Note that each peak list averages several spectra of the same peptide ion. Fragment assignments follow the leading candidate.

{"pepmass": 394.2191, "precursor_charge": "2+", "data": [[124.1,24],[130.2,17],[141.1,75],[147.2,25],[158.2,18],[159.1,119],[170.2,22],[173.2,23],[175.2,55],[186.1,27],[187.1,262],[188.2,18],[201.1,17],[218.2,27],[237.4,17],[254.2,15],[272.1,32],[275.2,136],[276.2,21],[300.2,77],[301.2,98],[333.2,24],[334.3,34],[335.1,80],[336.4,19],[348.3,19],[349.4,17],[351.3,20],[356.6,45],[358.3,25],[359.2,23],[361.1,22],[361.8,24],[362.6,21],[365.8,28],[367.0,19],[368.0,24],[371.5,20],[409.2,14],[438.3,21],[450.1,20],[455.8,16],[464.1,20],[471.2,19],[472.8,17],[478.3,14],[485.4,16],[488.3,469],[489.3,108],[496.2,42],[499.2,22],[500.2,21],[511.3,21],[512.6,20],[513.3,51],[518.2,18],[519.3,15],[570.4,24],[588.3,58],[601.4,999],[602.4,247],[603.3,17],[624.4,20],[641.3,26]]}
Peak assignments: 147.2 y1, 218.2 y2, 275.2 y3, 488.3 y5, 601.4 y6, 301.2 y6++, 187.1 b2, 300.2 b3, 513.3 b5, 570.4 b6, 641.3 b7, 496.2 b5-NH3, 624.4 b7-NH3, 159.1 a2, 272.1 a3, 489.3 y5 isotope, 602.4 y6 isotope
Top hit: GEINVGAK - high
Modified residues: none
Molecular formula: C33H58N10O12
Calculated mass: 786.4236 Da
Intensity explained: 70%

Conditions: Sample organism: Escherichia coli. Note that fragmentation was by CID. Fragment m/z values are accurate only to about 0.5.